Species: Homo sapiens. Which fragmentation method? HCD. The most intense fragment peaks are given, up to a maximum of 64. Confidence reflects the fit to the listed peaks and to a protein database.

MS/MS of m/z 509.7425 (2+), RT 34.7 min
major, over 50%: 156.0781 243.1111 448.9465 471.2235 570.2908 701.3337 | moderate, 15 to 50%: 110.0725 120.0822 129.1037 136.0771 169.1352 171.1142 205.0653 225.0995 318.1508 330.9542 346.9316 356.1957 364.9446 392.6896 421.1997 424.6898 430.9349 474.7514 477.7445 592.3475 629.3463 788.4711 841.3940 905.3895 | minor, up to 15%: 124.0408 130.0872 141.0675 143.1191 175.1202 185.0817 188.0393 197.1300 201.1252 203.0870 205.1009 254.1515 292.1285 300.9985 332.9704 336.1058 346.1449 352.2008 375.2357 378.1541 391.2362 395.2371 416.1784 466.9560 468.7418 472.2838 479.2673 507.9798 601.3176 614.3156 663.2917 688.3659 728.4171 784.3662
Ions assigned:
156.0781,y1
243.1111,y2
356.1957,y3
471.2235,y4
570.2908,y5
701.3337,y6
424.6898,y7++
905.3895,y8
171.1142,b2
318.1508,b3
663.2917,b6
225.0995,y2-H2O
392.6896,y7-CH4SO++
841.3940,y8-CH4SO
254.1515,b3-CH4SO
143.1191,a2
477.7445,precursor-CH4SO++
201.1252,int LS
205.0653,int GM[+15.9949]
336.1058,int GM[+15.9949]M
346.1449,int MVD
378.1541,int M[+15.9949]MV
110.0725,Imm-H
Proposed sequence: LGM[+15.9949]MVDLSH
Probability: 99%
Molecular formula: C42H71N11O14S2; Precursor mass error: +8.0 ppm; Bond coverage: 8 of 8; Source protein: Dipeptidase 2 (DPEP2, Q9H4A9); Position in protein: 253-261; Observed mass: 1017.470 Da